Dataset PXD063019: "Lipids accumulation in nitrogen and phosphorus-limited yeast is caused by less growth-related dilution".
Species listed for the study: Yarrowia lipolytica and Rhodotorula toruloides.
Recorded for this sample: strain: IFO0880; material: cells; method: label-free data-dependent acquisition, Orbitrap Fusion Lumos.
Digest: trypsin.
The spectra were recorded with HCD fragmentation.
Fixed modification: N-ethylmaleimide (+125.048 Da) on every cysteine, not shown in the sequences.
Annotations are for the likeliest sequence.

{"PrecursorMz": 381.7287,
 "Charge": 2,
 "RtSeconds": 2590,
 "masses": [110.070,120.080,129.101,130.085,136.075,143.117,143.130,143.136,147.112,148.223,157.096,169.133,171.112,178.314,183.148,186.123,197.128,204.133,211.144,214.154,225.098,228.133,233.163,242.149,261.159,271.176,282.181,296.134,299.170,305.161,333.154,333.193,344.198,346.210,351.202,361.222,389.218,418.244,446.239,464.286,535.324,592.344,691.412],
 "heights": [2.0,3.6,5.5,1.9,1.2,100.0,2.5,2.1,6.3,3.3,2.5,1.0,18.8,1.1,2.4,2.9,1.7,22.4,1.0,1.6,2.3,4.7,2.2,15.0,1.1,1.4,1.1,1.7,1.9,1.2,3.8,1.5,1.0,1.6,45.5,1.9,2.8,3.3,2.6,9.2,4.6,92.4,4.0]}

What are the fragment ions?
147.112 is y1, 204.133 is y2, 351.202 is y3, 464.286 is y4, 535.324 is y5, 592.344 is y6, 691.412 is y7, 346.210 is y7²⁺, 171.112 is b2, 228.133 is b3, 299.170 is b4, 129.101 is y1-H2O, 130.085 is y1-NH3, 186.123 is y2-H2O, 333.193 is y3-H2O, 143.117 is a2, 271.176 is a4, 157.096 is internal VG, 233.163 is internal IF-CO, 242.149 is internal GAI, 261.159 is internal IF, 389.218 is internal GAIF, 120.080 is imm. F

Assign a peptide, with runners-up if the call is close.
* AVGAIFGK (prob. 0.99)

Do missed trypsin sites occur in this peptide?
None.

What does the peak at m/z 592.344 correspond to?
The peak at m/z 592.344 is assigned to y6, which represents the last 6 residues (GAIFGK), charge 1+.

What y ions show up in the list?
y1, y2, y3, y4, y5, y6 and y7.